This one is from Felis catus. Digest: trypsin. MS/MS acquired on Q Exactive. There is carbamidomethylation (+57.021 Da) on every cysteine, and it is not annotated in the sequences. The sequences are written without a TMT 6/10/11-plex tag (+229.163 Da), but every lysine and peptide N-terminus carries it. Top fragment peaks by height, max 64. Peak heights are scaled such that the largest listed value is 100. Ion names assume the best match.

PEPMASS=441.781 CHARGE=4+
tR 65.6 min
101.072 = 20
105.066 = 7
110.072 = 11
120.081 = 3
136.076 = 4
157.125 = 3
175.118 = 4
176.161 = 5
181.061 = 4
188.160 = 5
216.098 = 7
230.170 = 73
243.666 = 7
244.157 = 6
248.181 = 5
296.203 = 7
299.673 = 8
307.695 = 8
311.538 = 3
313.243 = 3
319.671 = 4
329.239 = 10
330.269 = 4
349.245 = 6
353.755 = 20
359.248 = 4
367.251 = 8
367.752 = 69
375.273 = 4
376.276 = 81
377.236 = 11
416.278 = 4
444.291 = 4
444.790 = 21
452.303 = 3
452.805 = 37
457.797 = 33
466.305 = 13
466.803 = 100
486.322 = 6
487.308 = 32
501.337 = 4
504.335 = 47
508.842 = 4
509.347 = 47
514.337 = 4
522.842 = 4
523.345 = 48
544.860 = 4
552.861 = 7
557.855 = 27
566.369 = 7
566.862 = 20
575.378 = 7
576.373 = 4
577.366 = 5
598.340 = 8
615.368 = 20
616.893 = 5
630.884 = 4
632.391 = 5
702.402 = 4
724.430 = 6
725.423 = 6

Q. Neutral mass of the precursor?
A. Subtract 1.00728 from the m/z and multiply the result by 4: 1763.095 Da.

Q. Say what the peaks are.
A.
* 376.276 = y1 +K
* 504.335 = y2 +Q
* 632.391 = y3 +Q
* 377.236 = b1 +F
* 367.752 = b2++ +K
* 416.278 = b3++ +P
* 466.803 = b4++ +T
* 523.345 = b5++ +L
* 566.862 = b6++ +S
* 630.884 = b7++ +Q
* 359.248 = y1-NH3
* 486.322 = y2-H2O
* 487.308 = y2-NH3
* 244.157 = y2-NH3++
* 615.368 = y3-NH3
* 702.402 = y4-NH3
* 457.797 = b4-H2O++
* 514.337 = b5-H2O++
* 557.855 = b6-H2O++
* 349.245 = a1
* 216.098 = int(SQ)
* 101.072 = imm Q
* 120.081 = imm F
* 230.170 = tag ion

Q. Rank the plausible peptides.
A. FKPTLSQQK, near certain, 99%

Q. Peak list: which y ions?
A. y1, y2 and y3.

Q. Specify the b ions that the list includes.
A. b1, b2, b3, b4, b5, b6 and b7.

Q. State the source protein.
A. Inter-alpha-trypsin inhibitor heavy chain 4 (ITIH4, A0ABI7XZM6), residues 270 to 278.